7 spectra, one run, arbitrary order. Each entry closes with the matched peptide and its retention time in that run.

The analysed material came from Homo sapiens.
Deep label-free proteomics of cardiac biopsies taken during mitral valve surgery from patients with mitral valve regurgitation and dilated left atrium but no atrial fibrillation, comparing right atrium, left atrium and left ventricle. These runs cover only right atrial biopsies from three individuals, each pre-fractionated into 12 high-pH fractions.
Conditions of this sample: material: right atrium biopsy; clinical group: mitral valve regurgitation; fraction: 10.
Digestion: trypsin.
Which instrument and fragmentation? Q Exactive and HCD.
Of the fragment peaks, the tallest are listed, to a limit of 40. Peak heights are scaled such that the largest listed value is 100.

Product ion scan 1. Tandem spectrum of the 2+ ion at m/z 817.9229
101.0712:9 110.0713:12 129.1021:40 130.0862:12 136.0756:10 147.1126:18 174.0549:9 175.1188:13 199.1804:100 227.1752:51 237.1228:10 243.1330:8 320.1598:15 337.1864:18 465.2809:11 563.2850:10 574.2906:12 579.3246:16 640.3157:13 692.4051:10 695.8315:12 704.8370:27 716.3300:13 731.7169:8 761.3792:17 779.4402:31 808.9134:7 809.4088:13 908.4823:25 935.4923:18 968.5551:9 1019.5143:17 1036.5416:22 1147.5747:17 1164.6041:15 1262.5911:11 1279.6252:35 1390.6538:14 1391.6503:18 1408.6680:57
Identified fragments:
mz,ion
147.1126,y1
337.1864,y2
465.2809,y3
579.3246,y4
692.4051,y5
779.4402,y6
908.4823,y7
1036.5416,y8
1164.6041,y9
1279.6252,y10
640.3157,y10^2+
1408.6680,y11
704.8370,y11^2+
761.3792,y12^2+
227.1752,b2
129.1021,y1-H2O
130.0862,y1-NH3
320.1598,y2-NH3
1019.5143,y8-NH3
1147.5747,y9-NH3
574.2906,y9-NH3^2+
1262.5911,y10-NH3
1390.6538,y11-H2O
1391.6503,y11-NH3
695.8315,y11-H2O^2+
199.1804,a2
808.9134,precursor-H2O^2+
809.4088,precursor-NH3^2+
243.1330,IE internal
101.0712,Imm-Q
Proposed peptide: IIEDQQESLNKW(+3.99)K
ID confidence: 0.90
Elution time: 26.8 minutes

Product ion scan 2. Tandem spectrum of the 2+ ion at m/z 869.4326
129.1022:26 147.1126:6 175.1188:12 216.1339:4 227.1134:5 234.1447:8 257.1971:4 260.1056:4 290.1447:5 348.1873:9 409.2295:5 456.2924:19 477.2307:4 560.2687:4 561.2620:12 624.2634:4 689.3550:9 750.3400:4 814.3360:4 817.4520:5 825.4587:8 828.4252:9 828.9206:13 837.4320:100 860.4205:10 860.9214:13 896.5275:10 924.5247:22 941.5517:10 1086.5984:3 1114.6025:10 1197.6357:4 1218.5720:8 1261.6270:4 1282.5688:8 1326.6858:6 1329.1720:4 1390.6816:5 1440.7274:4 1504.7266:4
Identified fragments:
mz,ion
147.1126,y1
234.1447,y2
348.1873,y3
477.2307,y4
624.2634,y5
814.3360,y6
1282.5688,y11
456.2924,b4
825.4587,b8
924.5247,b9
1114.6025,b10
1261.6270,b11
1390.6816,b12
1504.7266,b13
129.1022,y1-H2O
216.1339,y2-H2O
560.2687,y5-CH4SO
750.3400,y6-CH4SO
1218.5720,y11-CH4SO
227.1134,b2-NH3
1197.6357,b11-CH4SO
1326.6858,b12-CH4SO
1440.7274,b13-CH4SO
896.5275,a9
1086.5984,a10
837.4320,precursor-CH4SO^2+
860.4205,precursor-H2O^2+
860.9214,precursor-NH3^2+
Proposed peptide: SRVLPSNAVW(+3.99)M(+15.99)ENSK
ID confidence: 0.90
Elution time: 27.7 minutes

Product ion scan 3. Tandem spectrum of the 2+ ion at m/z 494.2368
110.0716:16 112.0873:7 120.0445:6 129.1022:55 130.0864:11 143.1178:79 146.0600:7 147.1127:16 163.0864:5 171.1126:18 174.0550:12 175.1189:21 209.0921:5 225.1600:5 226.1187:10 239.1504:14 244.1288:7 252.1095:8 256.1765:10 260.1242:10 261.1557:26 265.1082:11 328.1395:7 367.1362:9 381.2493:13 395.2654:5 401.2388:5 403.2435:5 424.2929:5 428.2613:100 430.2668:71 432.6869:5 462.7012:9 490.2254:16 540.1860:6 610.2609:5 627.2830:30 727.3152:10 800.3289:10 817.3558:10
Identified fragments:
mz,ion
147.1127,y1
261.1557,y2
490.2254,y4
627.2830,y5
817.3558,y6
171.1126,b2
727.3152,b6
129.1022,y1-H2O
130.0864,y1-NH3
244.1288,y2-NH3
610.2609,y5-NH3
800.3289,y6-NH3
143.1178,a2
367.1362,HND internal
110.0716,Imm-H
Proposed peptide: GIW(+3.99)HNDNK
ID confidence: 0.90
Elution time: 8.3 minutes

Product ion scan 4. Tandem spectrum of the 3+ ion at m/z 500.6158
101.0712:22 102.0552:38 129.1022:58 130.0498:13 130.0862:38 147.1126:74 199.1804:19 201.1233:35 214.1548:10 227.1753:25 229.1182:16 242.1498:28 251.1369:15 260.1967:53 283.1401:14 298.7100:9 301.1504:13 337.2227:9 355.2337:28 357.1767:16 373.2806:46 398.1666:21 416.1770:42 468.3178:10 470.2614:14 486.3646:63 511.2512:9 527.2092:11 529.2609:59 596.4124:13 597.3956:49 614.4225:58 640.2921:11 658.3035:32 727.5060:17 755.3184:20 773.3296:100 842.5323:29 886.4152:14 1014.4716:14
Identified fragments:
mz,ion
147.1126,y1
260.1967,y2
373.2806,y3
486.3646,y4
614.4225,y5
727.5060,y6
842.5323,y7
301.1504,b3
416.1770,b4
529.2609,b5
658.3035,b6
773.3296,b7
886.4152,b8
1014.4716,b9
129.1022,y1-H2O
130.0862,y1-NH3
597.3956,y5-NH3
283.1401,b3-H2O
398.1666,b4-H2O
511.2512,b5-H2O
640.2921,b6-H2O
755.3184,b7-H2O
199.1804,IL-CO internal
201.1233,DL-CO internal
214.1548,LQ-CO internal
227.1753,IL internal
229.1182,DL internal
242.1498,LQ internal
355.2337,LQI internal
357.1767,DLQ internal
468.3178,LQIL internal
470.2614,DLQI internal
101.0712,Imm-Q
102.0552,Imm-E
Proposed peptide: DGKDLEDLQILIK
ID confidence: 0.99
Elution time: 52.3 minutes

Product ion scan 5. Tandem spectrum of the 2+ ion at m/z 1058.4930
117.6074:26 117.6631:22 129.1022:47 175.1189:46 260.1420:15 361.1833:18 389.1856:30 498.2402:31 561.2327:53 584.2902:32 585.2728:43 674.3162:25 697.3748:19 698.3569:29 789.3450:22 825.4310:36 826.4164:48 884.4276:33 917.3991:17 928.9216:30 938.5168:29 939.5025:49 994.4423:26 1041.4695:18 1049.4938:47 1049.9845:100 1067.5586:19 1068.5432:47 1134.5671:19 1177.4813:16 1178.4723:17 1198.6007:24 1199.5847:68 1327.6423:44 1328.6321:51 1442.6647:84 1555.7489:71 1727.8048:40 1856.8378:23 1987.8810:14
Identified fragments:
mz,ion
175.1189,y1
361.1833,y3
498.2402,y4
585.2728,y5
698.3569,y6
826.4164,y7
939.5025,y8
1068.5432,y9
1199.5847,y10
1328.6321,y11
1442.6647,y12
1555.7489,y13
1727.8048,y15
1856.8378,y16
928.9216,y16^2+
1987.8810,y17
994.4423,y17^2+
260.1420,b2
389.1856,b3
561.2327,b5
674.3162,b6
917.3991,b8
1177.4813,b10
1049.4938,precursor-H2O^2+
1049.9845,precursor-NH3^2+
Proposed peptide: KMEGDLNEMEIQLSHAN(+0.98)R
ID confidence: 0.98
Elution time: 40.5 minutes

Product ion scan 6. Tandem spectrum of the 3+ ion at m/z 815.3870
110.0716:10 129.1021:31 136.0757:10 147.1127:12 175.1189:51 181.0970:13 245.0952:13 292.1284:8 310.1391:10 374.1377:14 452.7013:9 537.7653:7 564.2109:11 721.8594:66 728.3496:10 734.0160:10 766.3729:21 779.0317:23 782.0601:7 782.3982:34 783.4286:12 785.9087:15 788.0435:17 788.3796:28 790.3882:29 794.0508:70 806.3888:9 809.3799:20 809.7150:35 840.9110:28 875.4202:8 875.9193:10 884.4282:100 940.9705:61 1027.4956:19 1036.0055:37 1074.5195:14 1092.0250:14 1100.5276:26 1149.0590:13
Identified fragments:
mz,ion
175.1189,y1
721.8594,y12^2+
790.3882,y13^2+
840.9110,y14^2+
884.4282,y15^2+
940.9705,y16^2+
1036.0055,y17^2+
1100.5276,y18^2+
1149.0590,y19^2+
766.3729,y19^3+
245.0952,b2
374.1377,b3
564.2109,b4
875.9193,y15-NH3^2+
1027.4956,y17-NH3^2+
1092.0250,y18-NH3^2+
181.0970,b2-CH4SO
310.1391,b3-CH4SO
794.0508,precursor-CH4SO^3+
809.3799,precursor-H2O^3+
809.7150,precursor-NH3^3+
110.0716,Imm-H
136.0757,Imm-Y
Proposed peptide: M(+15.99)PEW(+3.99)LSTHPSHGNRVEYLDR
ID confidence: 0.90
Elution time: 29.0 minutes

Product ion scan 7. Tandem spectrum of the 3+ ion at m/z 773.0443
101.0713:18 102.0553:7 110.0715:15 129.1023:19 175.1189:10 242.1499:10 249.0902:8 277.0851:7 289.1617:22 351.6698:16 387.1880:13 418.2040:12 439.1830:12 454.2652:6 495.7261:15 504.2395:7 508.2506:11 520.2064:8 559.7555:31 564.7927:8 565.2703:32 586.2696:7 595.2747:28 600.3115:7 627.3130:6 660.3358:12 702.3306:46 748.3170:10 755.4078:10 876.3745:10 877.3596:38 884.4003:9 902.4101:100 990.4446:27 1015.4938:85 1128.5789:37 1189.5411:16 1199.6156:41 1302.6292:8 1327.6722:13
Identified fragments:
mz,ion
175.1189,y1
289.1617,y2
418.2040,y3
565.2703,y4
702.3306,y5
351.6698,y5^2+
387.1880,y6^2+
902.4101,y7
1015.4938,y8
508.2506,y8^2+
1128.5789,y9
564.7927,y9^2+
1199.6156,y10
600.3115,y10^2+
1327.6722,y11
277.0851,b2
520.2064,b4
748.3170,b6
877.3596,b7
439.1830,b7^2+
990.4446,b8
495.7261,b8^2+
559.7555,b9^2+
1189.5411,b10
595.2747,b10^2+
1302.6292,b11
884.4003,y7-H2O
586.2696,b10-H2O^2+
249.0902,a2
242.1499,LQ internal
101.0713,Imm-Q
102.0553,Imm-E
110.0715,Imm-H
Proposed peptide: M(+15.99)EKDLN(+0.98)ELQALIEAHFENR
ID confidence: 0.95
Elution time: 54.5 minutes